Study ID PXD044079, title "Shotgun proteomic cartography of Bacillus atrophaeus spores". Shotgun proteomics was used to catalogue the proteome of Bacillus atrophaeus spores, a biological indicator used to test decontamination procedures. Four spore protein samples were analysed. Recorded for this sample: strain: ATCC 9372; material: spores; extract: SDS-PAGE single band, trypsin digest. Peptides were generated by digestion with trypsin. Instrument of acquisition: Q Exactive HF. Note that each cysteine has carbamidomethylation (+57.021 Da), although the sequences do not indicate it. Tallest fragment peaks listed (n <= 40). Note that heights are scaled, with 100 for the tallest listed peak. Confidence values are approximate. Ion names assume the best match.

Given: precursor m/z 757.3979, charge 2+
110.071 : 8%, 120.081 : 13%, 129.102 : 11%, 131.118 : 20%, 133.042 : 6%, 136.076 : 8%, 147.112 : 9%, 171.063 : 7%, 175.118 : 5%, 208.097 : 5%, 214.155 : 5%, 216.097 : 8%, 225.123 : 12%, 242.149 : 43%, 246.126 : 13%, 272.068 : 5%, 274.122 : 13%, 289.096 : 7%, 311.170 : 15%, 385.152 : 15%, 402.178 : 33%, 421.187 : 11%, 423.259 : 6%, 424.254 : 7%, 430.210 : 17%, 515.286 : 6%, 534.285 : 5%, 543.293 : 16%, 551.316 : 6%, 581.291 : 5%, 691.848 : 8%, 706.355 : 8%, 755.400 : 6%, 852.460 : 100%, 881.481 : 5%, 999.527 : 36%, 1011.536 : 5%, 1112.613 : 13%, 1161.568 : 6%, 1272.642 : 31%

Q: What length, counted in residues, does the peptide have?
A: Length: 12 residues.

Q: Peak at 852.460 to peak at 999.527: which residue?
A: Spacing 147.067 -> phenylalanine (F), residue mass 147.068.

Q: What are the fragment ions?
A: 147.11 [y1], 423.26 [y3], 551.32 [y4], 755.40 [y6], 852.46 [y7], 999.53 [y8], 1112.61 [y9], 1272.64 [y10], 242.15 [b2], 402.18 [b3], 129.10 [y1-H2O], 225.12 [b2-NH3], 385.15 [b3-NH3], 214.16 [a2], 246.13 [int(CL-CO)], 274.12 [int(CL)], 289.10 [int(QC)], 421.19 [int(CLF)], 430.21 [int(PGFQ)], 543.29 [int(PGFQL)], 706.36 [int(PGFQLY)], 120.08 [imm(F)], 133.04 [imm(C(cam))], 136.08 [imm(Y)]

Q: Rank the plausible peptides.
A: IQCLFPGFQLYK
Confidence: near certain, 99%
Could also be: n/a